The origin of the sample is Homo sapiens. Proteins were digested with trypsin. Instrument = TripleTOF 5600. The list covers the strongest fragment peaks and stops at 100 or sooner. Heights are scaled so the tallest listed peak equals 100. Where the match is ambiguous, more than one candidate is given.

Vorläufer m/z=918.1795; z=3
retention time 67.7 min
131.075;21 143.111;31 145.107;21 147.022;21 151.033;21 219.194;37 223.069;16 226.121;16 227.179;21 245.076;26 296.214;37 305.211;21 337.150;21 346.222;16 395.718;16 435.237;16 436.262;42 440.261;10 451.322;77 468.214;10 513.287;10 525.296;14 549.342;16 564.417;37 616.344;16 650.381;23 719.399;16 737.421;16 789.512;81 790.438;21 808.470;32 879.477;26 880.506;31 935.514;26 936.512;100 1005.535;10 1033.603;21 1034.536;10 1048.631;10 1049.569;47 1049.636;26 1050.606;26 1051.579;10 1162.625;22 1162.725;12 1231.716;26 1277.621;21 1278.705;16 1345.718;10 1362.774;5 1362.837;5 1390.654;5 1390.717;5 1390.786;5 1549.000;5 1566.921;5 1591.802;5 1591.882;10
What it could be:
1) (+304.21)-MITSAAGIISLLDEDEPQLK(+304.21)	very strong
Modified residues: an iTRAQ 8-plex tag on the N-terminus and an iTRAQ 8-plex tag on K20
Formula: C107[13C]14H206N28[15N]2O39S
Calculated mass: 2751.5190 Da
Share of listed intensity explained: 40%
Bond coverage: 11 of 19
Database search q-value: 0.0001
Source protein: 26S proteasome non-ATPase regulatory subunit 1 (PSMD1, Q99460)
Measured neutral mass: 2751.517 Da
Stretches of unproven order: M1-I2, I8-L11, L12-D13, D15-E16, P17-L19
Identified fragments: 305.211 (whole tag), 451.322 (y1+), 549.342 (b2+), 650.381 (b3+), 719.399 (b4-H2O+), 737.421 (b4+), 789.512 (y4+), 790.438 (b5-H2O+), 808.470 (b5+), 879.477 (b6+), 936.512 (b7+), 1033.603 (y6+), 1162.625 (y7+), 1231.716 (b10-H2O+), 1362.774 (b11+), 1390.717 (y9+)